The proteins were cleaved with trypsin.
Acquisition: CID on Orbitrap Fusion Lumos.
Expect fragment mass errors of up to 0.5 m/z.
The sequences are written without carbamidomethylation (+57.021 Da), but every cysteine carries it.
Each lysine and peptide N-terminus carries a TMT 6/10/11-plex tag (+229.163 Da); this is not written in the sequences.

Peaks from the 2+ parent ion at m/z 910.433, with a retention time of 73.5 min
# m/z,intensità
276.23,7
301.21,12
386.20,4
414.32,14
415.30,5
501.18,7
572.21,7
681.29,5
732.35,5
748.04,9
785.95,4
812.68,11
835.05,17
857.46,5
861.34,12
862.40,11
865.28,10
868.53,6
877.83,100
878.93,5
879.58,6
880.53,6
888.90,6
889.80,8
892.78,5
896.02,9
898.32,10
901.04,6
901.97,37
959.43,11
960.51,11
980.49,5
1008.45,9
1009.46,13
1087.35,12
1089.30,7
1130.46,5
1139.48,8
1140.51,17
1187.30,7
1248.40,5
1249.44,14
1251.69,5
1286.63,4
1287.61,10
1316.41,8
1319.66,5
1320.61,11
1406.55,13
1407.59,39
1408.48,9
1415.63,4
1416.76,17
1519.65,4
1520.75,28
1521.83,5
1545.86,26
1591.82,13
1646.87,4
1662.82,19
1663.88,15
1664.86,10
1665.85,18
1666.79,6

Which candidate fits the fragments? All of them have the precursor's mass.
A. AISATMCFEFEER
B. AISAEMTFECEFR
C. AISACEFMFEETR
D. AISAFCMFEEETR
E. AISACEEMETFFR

C, AISACEFMFEETR.

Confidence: 99%
Matched peaks: 276.23 [y2], 301.21 [b1], 386.20 [a2], 414.32 [b2], 415.30 [b2+i], 501.18 [b3], 681.29 [y5], 732.35 [b5], 861.34 [b6], 959.43 [y7], 980.49 [a7], 1008.45 [b7], 1139.48 [b8], 1248.40 [y9], 1286.63 [b9], 1319.66 [y10], 1406.55 [y11], 1415.63 [b10], 1519.65 [y12]